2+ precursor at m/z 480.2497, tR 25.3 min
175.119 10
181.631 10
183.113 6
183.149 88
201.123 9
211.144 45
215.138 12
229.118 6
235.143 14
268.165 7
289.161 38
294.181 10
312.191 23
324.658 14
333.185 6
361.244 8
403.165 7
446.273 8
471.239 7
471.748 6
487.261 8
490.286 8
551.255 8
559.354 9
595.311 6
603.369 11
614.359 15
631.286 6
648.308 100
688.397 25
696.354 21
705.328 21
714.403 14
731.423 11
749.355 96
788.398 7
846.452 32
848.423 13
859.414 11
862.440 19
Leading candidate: PITPFDNR
Reliability: 0.99
Chemical formula: C43H66N12O13
Monoisotopic mass: 958.4872 Da
Precursor mass error: -2.5 ppm
Matched intensity: 62%
Measured neutral mass: 958.485 Da
Fragment annotation: y5 at 648.308, y6 at 749.355, a2 at 183.149, b2 at 211.144, y2 at 289.161, b3 at 312.191, y7 at 862.440, y5++ at 324.658, int IT at 215.138, b3-H2O at 294.181, y1 at 175.119, y4 at 551.255, p-H2O++ at 471.239, y5-NH3 at 631.286

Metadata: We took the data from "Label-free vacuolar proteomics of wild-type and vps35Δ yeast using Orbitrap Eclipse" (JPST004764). Origin (species): Saccharomyces cerevisiae. Sample conditions: strain: BY4741; material: isolated vacuoles; genotype: vps35 deletion; time: stationary phase. Digestion of the proteins employed trypsin. The mass spectrometer used was Orbitrap Eclipse, with HCD as the fragmentation method.